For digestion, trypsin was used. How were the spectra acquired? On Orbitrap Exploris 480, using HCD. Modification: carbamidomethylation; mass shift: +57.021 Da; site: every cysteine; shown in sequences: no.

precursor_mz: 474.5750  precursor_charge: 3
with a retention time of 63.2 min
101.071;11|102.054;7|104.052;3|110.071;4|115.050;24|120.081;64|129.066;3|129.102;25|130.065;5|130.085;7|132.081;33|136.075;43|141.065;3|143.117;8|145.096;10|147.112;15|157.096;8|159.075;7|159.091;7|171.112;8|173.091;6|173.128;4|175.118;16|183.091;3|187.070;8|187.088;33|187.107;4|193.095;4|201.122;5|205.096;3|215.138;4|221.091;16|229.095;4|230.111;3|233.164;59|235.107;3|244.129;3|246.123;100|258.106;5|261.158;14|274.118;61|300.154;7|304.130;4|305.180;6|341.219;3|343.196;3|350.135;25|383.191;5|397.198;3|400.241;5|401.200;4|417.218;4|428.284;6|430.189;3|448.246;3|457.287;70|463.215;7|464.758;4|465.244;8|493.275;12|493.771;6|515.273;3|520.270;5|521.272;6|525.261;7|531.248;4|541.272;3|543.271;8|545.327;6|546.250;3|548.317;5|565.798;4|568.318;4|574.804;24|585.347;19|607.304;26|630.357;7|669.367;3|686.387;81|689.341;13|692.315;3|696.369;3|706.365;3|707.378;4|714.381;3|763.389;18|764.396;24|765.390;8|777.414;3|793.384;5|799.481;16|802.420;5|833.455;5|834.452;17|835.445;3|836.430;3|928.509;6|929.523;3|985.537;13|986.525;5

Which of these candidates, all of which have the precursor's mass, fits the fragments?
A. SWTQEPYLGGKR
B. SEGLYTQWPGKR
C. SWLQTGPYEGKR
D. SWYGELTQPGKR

D, namely SWYGELTQPGKR. b and y ions matched to peaks: 3 for A, 3 for B, 3 for C and 12 for D.

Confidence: confident, 99%
Peak labels: Imm-Q (101.071), Imm-E (102.054), Imm-Y (136.075), Imm-W (159.091), y1 (175.118), a2 (246.123), b2 (274.118), int. GEL (300.154), int. LTQ (343.196), int. YGE (350.135), y7 2+ (400.241), int. GELT (401.200), y4 (457.287), int. YGEL (463.215), y8 2+ (464.758), y9 2+ (493.275), y10-H2O 2+ (565.798), y5-NH3 (568.318), y10 2+ (574.804), y5 (585.347), y6-NH3 (669.367), y6 (686.387), y7 (799.481), y8 (928.509), y9 (985.537)